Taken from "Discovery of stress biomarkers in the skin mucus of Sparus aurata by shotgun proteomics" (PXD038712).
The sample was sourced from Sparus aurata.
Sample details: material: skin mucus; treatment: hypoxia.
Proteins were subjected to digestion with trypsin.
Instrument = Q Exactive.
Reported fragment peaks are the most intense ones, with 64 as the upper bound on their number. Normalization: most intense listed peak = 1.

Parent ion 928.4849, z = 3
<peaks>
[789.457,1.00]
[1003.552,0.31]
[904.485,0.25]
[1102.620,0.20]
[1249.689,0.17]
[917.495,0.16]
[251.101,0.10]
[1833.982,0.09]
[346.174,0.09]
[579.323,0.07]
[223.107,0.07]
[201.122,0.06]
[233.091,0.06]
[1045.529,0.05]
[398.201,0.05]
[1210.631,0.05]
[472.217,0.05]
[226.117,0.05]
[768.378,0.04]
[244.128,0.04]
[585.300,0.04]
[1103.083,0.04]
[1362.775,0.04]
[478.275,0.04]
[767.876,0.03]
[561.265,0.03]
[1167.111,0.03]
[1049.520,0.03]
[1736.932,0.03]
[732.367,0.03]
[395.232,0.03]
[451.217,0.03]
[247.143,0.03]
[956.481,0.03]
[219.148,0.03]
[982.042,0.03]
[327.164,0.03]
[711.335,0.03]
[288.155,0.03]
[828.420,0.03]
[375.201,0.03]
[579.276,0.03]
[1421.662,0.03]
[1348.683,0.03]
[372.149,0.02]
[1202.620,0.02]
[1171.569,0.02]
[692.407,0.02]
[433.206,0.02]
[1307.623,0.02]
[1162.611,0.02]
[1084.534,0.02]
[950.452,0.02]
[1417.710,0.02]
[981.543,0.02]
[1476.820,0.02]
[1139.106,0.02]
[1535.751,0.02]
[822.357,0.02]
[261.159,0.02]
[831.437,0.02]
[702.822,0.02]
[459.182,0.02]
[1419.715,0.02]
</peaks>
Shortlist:
#1 YSLSGAGADKPPYNLFVVDPITGFVR | 0.99
Mods: none
Monoisotopic mass: 2782.4330 Da
Precursor error: -0.1 ppm
Bonds covered: 17 of 25
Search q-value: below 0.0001
Protein match: Uncharacterized LOC115591284 (LOC115591284, A0A671UTC1)
Residues whose order the peaks leave open: Y1-S2, G5-A6, G7-D9, P12-Y13, G23-R26
Explained peaks:
y4: 478.28
y5 +T: 579.32
y6 +I: 692.41
y7 +P: 789.46
y7++: 395.23
y8 +D: 904.49
y9 +V: 1003.55
y10 +V: 1102.62
y11 +F: 1249.69
y12 +L: 1362.78
y13 +N: 1476.82
y15 +PY: 1736.93
y16 +P: 1833.98
y16++: 917.50
y17++ +K: 981.54
y22++: 1167.11
y23++ +S: 1210.63
b2 +YS: 251.10
b4 +LS: 451.22
b6 +GA: 579.28
b9 +GAD: 822.36
b10 +K: 950.45
b13 +PPY: 1307.62
b14 +N: 1421.66
b14++: 711.34
b15++ +L: 767.88
b2-H2O: 233.09
b3-H2O: 346.17
b4-H2O: 433.21
b6-H2O: 561.27
b14-NH3++: 702.82
a2: 223.11
int SL: 201.12
int FV-CO: 219.15
int DK: 244.13
int FV: 247.14
int LF: 261.16
int SLS: 288.16
int NLF: 375.20
int PPYN: 472.22
int PPYNL: 585.30
int PPYNLF: 732.37
b15++ iso1: 768.38
y17++ iso1: 982.04